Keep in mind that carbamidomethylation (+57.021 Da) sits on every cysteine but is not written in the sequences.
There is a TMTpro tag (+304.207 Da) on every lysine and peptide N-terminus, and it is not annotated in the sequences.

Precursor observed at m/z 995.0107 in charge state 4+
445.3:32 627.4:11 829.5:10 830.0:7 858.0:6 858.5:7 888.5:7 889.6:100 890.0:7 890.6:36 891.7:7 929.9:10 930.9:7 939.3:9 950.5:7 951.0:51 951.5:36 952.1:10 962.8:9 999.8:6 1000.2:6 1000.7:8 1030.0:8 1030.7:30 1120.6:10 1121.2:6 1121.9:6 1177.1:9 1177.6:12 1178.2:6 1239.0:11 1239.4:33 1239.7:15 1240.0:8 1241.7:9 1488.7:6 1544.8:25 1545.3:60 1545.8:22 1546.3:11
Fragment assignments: y5++ 445.3; b9++ 829.5; b10++ 858.0; y5+ 889.6; b11++ 951.0; b12++ 999.8; y15-H2O++ 1030.0; b14++ 1120.6; b15++ 1177.6; b24+++ 1239.4; b16++ 1241.7; b21++ 1544.8
Putative IDs:
1. NSPDTNKYEGWPELLEM[+15.9949]EGCLPPKPF | 90%
Theoretical neutral mass: 3976.0208 Da; Share of listed intensity explained: 45%; Cleavages seen: 9 of 25

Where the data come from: Biological source: Macaca mulatta. Recorded for this sample: run type: fraction series; material: seminal fluid; mixed conditions: pre-THC, moderate THC, heavy THC and post-discontinuation samples plus pooled reference. Protease for the digest: trypsin. What were the spectra measured on? Orbitrap Fusion. Low-resolution MS/MS; allow 0.5 m/z on fragment masses.